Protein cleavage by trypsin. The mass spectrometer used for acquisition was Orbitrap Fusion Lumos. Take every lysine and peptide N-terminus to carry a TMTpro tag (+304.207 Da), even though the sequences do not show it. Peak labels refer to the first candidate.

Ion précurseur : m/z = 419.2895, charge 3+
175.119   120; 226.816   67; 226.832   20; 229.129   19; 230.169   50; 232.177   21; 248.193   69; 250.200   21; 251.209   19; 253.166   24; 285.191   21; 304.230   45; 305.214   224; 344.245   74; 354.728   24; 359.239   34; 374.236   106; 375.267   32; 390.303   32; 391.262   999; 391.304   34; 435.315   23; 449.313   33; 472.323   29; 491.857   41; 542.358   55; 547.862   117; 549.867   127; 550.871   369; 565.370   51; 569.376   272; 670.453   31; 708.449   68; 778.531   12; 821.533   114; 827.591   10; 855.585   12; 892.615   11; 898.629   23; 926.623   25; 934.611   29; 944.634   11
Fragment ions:
175.119	y1
229.129	y2-17
285.191	y5^2+
305.214	intact tag
344.245	b3^2+
354.728	y6-17^2+
359.239	y3
390.303	a1
449.313	b5^2+
472.323	y4
569.376	y5
670.453	b3-17
708.449	y6-17
821.533	y7-17
First choice: LIRPLLAR, confident
Modifications: only the fixed ones
Intensity explained: 31%
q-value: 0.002
Precursor neutral mass: 1254.847 Da